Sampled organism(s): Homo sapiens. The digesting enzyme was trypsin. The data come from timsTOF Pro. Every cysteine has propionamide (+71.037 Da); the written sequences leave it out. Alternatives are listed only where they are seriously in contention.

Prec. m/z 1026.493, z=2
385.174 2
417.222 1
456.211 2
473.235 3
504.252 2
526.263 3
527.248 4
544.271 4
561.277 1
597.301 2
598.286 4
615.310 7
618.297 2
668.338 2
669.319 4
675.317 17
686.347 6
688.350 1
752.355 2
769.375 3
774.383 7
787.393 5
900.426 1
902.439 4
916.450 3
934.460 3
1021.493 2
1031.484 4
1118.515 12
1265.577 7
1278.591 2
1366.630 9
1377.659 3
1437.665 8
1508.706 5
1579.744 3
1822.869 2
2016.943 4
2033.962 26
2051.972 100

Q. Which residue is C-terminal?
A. Arginine (R).

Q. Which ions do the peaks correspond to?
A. 385.174 = b4-NH3; 417.222 = y5; 456.211 = b5-NH3; 473.235 = b5; 504.252 = y6; 526.263 = b6-H2O; 527.248 = b6-NH3; 544.271 = b6; 561.277 = y7; 597.301 = b7-H2O; 598.286 = b7-NH3; 615.310 = b7; 618.297 = y8; 668.338 = b8-H2O; 669.319 = b8-NH3; 675.317 = y9; 686.347 = b8; 769.375 = b9-H2O; 774.383 = y10; 787.393 = b9; 902.439 = y11; 916.450 = b10-H2O; 934.460 = b10; 1021.493 = b11; 1031.484 = y12; 1118.515 = y13; 1265.577 = y14; 1278.591 = b13; 1366.630 = y15; 1377.659 = b14; 1437.665 = y16; 1508.706 = y17; 1579.744 = y18; 1822.869 = y21; 2051.972 = precursor

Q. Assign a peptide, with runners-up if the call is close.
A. QTTAAAAATFSEQVGGGSGGAGR [0.99]

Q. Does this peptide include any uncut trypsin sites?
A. Missed sites: 0.

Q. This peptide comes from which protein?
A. Synapsin-1 (SYN1, P17600), residues 86 to 108.